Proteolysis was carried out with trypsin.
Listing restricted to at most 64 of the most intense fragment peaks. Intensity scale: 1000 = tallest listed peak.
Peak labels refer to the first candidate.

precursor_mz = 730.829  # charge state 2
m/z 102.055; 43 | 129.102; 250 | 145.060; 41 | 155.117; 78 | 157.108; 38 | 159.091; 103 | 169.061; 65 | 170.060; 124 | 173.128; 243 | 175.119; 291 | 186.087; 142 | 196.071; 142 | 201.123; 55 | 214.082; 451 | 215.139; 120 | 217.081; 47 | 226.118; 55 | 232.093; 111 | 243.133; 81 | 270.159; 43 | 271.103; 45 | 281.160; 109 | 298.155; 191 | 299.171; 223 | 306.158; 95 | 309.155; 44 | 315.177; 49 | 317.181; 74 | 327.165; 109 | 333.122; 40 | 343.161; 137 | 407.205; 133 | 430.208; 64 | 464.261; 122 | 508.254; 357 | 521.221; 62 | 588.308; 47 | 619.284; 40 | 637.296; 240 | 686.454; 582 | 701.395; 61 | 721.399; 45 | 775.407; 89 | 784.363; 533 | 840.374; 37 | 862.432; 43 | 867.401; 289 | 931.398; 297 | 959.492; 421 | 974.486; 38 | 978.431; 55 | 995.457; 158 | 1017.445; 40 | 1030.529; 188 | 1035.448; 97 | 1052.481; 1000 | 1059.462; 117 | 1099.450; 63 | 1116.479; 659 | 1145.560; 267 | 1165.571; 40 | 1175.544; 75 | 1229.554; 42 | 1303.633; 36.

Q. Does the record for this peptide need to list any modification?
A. Yes; oxidation on M7.

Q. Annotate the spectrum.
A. 175.119 (y1), 306.158 (y2), 407.205 (y3), 508.254 (y4), 637.296 (y5), 784.363 (y6), 931.398 (y7), 1059.462 (y8), 1116.479 (y9), 1229.554 (y10), 145.060 (b2), 232.093 (b3), 157.108 (y1-H2O), 619.284 (y5-H2O), 867.401 (y7-CH4SO), 995.457 (y8-CH4SO), 1052.481 (y9-CH4SO), 1099.450 (y9-NH3), 1165.571 (y10-CH4SO), 214.082 (b3-H2O), 327.165 (b4-H2O), 299.171 (internal IGQ), 333.122 (internal GQM[+15.9949]), 102.055 (imm. E)

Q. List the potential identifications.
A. GSSIGQM[+15.9949]FETTMR
Certainty: very high

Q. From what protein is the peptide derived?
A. Genome polyprotein (A0A1S6Q9R3, Dengue virus), residues 675 to 687 (not unique: other genes encoding it, 397).